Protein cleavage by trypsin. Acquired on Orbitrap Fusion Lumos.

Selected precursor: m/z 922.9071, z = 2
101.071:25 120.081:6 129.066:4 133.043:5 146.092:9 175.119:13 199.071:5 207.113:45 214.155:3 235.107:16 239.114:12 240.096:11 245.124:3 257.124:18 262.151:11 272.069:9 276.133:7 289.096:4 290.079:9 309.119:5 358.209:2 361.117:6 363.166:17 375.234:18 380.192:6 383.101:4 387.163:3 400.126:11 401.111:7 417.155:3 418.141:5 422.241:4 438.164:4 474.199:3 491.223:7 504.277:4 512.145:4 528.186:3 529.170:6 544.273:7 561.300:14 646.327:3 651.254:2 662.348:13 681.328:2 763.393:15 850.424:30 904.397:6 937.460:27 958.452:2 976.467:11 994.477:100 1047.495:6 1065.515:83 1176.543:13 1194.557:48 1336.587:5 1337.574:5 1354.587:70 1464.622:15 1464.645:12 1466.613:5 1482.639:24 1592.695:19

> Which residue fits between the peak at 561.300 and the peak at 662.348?
Measured gap 101.048 versus residue mass 101.048: a match to threonine (T).

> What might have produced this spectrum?
SFQQC(+57.02)EAGSSTTGELSR
How sure: 99%

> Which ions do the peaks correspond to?
imm. Q: 101.071
imm. F: 120.081
internal-AG: 129.066
imm. C(cam): 133.043
y1+: 175.119
a2+: 207.113
b2+: 235.107
y2-NH3+: 245.124
internal-QQ: 257.124
y2+: 262.151
internal-C(+57.02)E-H2O: 272.069
internal-FQ: 276.133
internal-QC(+57.02): 289.096
internal-C(+57.02)E: 290.079
y3-NH3+: 358.209
internal-C(+57.02)EA: 361.117
b3+: 363.166
y3+: 375.234
internal-QC(+57.02)E-H2O: 400.126
internal-QQC(+57.02): 417.155
internal-QC(+57.02)E: 418.141
b4-NH3+: 474.199
b4+: 491.223
y4+: 504.277
y5-NH3+: 544.273
y5+: 561.300
b5+: 651.254
y6+: 662.348
y7+: 763.393
y8+: 850.424
y9+: 937.460
y10-H2O+: 976.467
y10+: 994.477
y11+: 1065.515
y12-H2O+: 1176.543
y12+: 1194.557
y13-H2O+: 1336.587
y13+: 1354.587
y14-H2O+: 1464.645
y14+: 1482.639
y15-H2O+: 1592.695

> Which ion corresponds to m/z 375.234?
The annotation at m/z 375.234 is y3+, which stands for the last 3 residues (LSR), charge 1+.

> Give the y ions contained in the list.
y1, y2, y3, y4, y5, y6, y7, y8, y9, y10, y11, y12, y13 and y14.